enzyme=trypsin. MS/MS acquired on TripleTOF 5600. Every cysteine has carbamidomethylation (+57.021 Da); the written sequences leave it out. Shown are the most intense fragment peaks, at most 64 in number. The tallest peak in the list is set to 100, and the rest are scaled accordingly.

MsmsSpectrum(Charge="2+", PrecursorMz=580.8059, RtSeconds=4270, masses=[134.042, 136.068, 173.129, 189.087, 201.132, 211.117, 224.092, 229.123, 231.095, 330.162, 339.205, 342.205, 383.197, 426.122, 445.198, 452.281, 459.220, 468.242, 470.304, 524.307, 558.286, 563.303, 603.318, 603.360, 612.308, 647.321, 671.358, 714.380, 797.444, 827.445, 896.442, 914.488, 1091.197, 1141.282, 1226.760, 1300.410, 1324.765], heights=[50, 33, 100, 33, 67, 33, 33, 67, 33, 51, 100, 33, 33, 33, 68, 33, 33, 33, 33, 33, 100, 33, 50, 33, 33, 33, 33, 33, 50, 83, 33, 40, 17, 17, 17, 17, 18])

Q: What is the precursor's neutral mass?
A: 1159.597 Da, obtained as 2 × (m/z − 1.00728).

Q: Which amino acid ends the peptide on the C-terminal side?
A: Aspartate, D.

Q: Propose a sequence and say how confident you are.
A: LDTEVIGVSID
Chance of being right: 99%
Not ruled out: none

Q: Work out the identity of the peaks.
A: 134.042: y1, 330.162: b3, 558.286: b5, 671.358: b6, 827.445: b8, 914.488: b9

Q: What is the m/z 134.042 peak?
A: The peak at m/z 134.042 comes from y1, that is, the last residue (D), charge 1+.

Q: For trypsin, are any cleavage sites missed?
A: No site was missed.